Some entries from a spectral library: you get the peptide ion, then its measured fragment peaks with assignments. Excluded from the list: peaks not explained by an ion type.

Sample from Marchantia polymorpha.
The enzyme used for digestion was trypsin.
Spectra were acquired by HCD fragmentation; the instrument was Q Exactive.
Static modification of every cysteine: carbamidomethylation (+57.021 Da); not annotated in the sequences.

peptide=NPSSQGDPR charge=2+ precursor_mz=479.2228
101.072 [3](imm Q) 175.120 [9](y1) 184.109 [5](a2) 185.093 [2](PS internal) 195.078 [3](b2-NH3) 212.104 [9](b2)
255.146 [3](y2-NH3) 272.173 [100](y2) 281.126 [3](b3-H2O) 282.112 [4](b3-NH3) 388.148 [3](SQGD internal) 444.225 [3](y4)
659.315 [5](y6)
ID confidence: secure, 99%

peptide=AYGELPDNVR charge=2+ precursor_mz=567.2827
136.076 [99](imm Y) 175.119 [22](y1) 187.073 [13](GE internal) 207.113 [100](a2) 214.120 [11](NV internal) 221.093 [17](YG internal)
235.109 [29](b2) 292.131 [17](b3) 300.157 [12](GEL internal) 350.136 [10](YGE internal) 388.231 [20](y3) 421.172 [10](b4)
600.312 [96](y5) 713.396 [40](y6) 899.460 [83](y8)
ID confidence: secure, 99%

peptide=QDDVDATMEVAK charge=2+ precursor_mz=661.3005
101.072 [21](a1) 129.103 [35](y1-H2O) 130.088 [20](y1-NH3) 147.114 [54](y1) 171.114 [18](VA internal) 218.151 [52](y2)
227.067 [38](b2-NH3) 229.120 [19](EV internal) 244.094 [36](b2) 300.157 [31](EVA internal) 317.220 [31](y3) 341.111 [36](b3-H2O)
342.096 [36](b3-NH3) 359.121 [31](b3) 441.165 [18](b4-NH3) 446.262 [23](y4) 555.206 [17](b5-H2O) 556.196 [21](b5-NH3)
577.302 [22](y5) 652.299 [98](parent-H2O^2) 678.351 [41](y6) 749.390 [44](y7) 864.415 [100](y8)
ID confidence: secure, 99%

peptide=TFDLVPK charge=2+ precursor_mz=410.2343
120.081 [29](imm F) 129.103 [17](y1-H2O) 130.087 [3](y1-NH3) 147.113 [13](y1) 201.124 [5](DL-CO internal) 221.129 [94](a2)
226.156 [14](y2-H2O) 229.119 [11](DL internal) 244.166 [100](y2) 249.124 [10](b2) 328.188 [3](DLV internal) 343.234 [6](y3)
346.141 [4](b3-H2O) 364.151 [10](b3) 376.185 [3](FDL internal) 456.319 [4](y4) 571.348 [15](y5) 718.414 [4](y6)
ID confidence: secure, 99%